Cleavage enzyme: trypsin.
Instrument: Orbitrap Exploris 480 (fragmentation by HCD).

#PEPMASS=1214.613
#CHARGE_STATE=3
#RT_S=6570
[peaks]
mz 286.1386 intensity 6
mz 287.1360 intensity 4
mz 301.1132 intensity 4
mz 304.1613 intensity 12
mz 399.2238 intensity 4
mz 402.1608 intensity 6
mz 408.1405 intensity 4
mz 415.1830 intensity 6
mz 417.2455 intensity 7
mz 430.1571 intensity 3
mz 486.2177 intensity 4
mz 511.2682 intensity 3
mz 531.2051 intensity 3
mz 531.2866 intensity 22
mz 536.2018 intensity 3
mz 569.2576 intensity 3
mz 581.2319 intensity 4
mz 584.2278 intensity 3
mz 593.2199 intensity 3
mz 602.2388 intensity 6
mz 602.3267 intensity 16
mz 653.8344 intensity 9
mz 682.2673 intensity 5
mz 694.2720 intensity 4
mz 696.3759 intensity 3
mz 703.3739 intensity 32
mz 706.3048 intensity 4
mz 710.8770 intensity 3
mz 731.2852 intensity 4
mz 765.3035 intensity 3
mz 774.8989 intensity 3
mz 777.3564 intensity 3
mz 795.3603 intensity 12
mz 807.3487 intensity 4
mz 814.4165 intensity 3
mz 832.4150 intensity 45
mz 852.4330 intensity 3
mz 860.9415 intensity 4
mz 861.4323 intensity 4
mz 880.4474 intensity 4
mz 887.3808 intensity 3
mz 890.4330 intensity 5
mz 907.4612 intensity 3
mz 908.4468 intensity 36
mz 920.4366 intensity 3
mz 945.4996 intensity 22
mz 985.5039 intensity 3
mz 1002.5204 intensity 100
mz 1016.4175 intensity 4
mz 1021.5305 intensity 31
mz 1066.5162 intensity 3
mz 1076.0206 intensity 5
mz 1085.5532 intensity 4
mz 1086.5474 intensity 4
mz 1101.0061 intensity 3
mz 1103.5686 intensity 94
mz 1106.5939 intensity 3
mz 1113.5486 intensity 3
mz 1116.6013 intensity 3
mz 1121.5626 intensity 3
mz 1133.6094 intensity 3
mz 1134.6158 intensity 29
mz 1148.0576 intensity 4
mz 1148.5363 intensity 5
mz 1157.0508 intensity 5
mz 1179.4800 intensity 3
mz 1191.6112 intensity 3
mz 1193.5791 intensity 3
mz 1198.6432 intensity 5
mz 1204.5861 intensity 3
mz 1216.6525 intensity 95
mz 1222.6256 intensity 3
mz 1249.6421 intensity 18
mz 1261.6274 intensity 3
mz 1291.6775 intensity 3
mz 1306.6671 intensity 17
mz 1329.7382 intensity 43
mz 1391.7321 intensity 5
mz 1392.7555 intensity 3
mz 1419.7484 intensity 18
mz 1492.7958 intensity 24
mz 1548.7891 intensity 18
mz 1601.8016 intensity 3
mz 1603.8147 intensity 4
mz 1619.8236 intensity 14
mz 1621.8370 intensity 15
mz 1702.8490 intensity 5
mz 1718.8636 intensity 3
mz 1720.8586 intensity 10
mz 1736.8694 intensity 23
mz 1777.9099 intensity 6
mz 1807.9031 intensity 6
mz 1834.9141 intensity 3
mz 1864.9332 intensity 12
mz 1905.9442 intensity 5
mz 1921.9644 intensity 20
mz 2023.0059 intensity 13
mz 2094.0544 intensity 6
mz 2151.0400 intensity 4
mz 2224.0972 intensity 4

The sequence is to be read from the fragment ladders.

Precursor m/z 1214.613, charge 3+, neutral mass 3640.817 Da.

y series (read from the C-terminus; start 19.018, water plus a proton):
y2 304.1613: +285.1435 = a gap consistent with E + R, or V + W
y3 417.2455: +113.0842 = L/I
y4 531.2866: +114.0411 = N
y5 602.3267: +71.0401 = A
y6 703.3739: +101.0472 = T
y7 832.4150: +129.0411 = E
y8 945.4996: +113.0846 = L/I
y9 1002.5204: +57.0208 = G
y10 1103.5686: +101.0482 = T
y11 1216.6525: +113.0839 = L/I
y12 1329.7382: +113.0857 = L/I
y13 1492.7958: +163.0576 = Y
y14 1621.8370: +129.0412 = E
y15 1736.8694: +115.0324 = D
y16 1807.9031: +71.0337 = A
y17 1864.9332: +57.0301 = G
y18 1921.9644: +57.0312 = G
y19 2023.0059: +101.0415 = T
From: last y ion; to: whole peptide (MH+); difference: 1618.82 = residues not identified by this step

The b-ion series, read from the N-terminus, with a start of 1.007 (one proton):
b? 581.2319: +580.2246 = residues not identified by this step
b? 795.3603: +214.1284 = a gap consistent with L/I + T
b? 908.4468: +113.0865 = L/I
b? 1021.5305: +113.0837 = L/I
b? 1134.6158: +113.0853 = L/I
b? 1249.6421: +115.0263 = D
b? 1306.6671: +57.0250 = G
b? 1419.7484: +113.0813 = L/I
b? 1548.7891: +129.0407 = E
b? 1619.8236: +71.0345 = A
b? 1777.9099: +158.0863 = a gap consistent with A + S, or G + T
b? 1834.9141: +57.0042 = G
b? 1905.9442: +71.0301 = A

Putting the steps together: [580.2246][214.1284]LLLDGLEATGGADEYLLTGLETANL[285.1435]. This is not a full sequence. Leu and Ile weigh the same, so both are written L.

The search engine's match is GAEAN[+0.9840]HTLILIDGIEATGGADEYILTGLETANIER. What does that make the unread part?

- GAEAN[+0.9840]H: calculated 580.224, observed 580.2246
- TL: calculated 214.132, observed 214.1284
- ER: calculated 285.144, observed 285.1435
Whole peptide: calculated 3640.811 Da, measured 3640.817.

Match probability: 0.90
Assignments: 304.16 y2, 417.25 y3, 531.29 y4, 602.33 y5, 703.37 y6, 832.42 y7, 945.50 y8, 1002.52 y9, 1103.57 y10, 1216.65 y11, 1329.74 y12, 1492.80 y13, 1621.84 y14, 1736.87 y15, 1807.90 y16, 1864.93 y17, 1921.96 y18, 2023.01 y19, 581.23 b6, 795.36 b8, 908.45 b9, 1021.53 b10, 511.27 b10++, 1134.62 b11, 1249.64 b12, 1306.67 b13, 653.83 b13++, 1419.75 b14, 1548.79 b15, 774.90 b15++, 1619.82 b16, 860.94 b17++, 1777.91 b18, 1834.91 b19, 1905.94 b20, 1157.05 b23++, 287.14 y2-NH3, 1085.55 y10-H2O, 1086.55 y10-NH3, 1198.64 y11-H2O, 1718.86 y15-H2O, 777.36 b8-H2O, 890.43 b9-H2O, 1116.60 b11-H2O, 1702.85 b17-H2O, 852.43 b17-NH3++, 880.45 b18-H2O++, 1066.52 b22-H2O++, 1148.54 b23-NH3++, 1204.59 b24-H2O++, 1261.63 b25-NH3++, 286.14 IDG internal, 301.11 GGAD internal, 399.22 LIDG internal, 408.14 DEY internal, 415.18 DGIE internal